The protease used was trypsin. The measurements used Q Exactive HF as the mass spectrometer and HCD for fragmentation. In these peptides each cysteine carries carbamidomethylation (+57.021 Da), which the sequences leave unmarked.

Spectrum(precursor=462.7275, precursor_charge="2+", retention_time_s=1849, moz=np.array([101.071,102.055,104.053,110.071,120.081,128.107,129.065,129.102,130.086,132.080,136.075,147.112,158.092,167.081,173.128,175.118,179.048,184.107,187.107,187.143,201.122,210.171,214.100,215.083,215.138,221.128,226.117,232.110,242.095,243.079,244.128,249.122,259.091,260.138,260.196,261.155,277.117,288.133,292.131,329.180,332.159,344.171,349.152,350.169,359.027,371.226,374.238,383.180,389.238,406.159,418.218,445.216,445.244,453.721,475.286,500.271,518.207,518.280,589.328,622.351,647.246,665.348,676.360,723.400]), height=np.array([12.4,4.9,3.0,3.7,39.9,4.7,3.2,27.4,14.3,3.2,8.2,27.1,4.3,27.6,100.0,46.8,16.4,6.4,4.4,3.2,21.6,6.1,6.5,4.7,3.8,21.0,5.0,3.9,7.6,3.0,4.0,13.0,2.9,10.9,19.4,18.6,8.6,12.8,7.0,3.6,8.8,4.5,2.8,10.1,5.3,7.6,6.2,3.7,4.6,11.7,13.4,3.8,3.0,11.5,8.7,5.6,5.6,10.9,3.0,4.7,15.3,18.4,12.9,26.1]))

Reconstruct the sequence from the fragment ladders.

Neutral precursor mass: 923.440 Da, from m/z 462.7275 at charge 2+.

y ladder (C-terminus first), start = water + proton (19.018):
y1 147.112: +128.094 = K
y2 260.196: +113.084 = L/I
y3 389.238: +129.042 = E
y4 518.280: +129.042 = E
y5 665.348: +147.068 = F
Gap between the last y ion and the whole peptide (MH+): 259.10 = a gap that fits C(+57.02) + V, or M + Q (order open)

Reading, N- to C-terminus: (259.10 Da)FEELK (unresolved stretches are given as masses). Any L could be I.

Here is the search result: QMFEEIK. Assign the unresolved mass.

259.10 = QM (calculated 259.099)
Calculated mass 923.442 Da; observed 923.440 Da.

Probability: 98%
Annotated peaks: 147.112 (y1 +K), 260.196 (y2 +I), 389.238 (y3 +E), 518.280 (y4 +E), 665.348 (y5 +F), 129.102 (y1-18), 130.086 (y1-17), 371.226 (y3-18), 500.271 (y4-18), 242.095 (b2-18), 243.079 (b2-17), 518.207 (b4-18), 647.246 (b5-18), 101.071 (a1), 232.110 (a2), 453.721 (p-18^2), 406.159 (int(FEE)), 102.055 (immonium E), 104.053 (immonium M), 120.081 (immonium F)
Likely co-fragmented peptide: TVTFTINK (2+), giving 201.122 (b2), 261.155 (y2), 374.238 (y3), 475.286 (y4), 622.351 (y5), 723.400 (y6)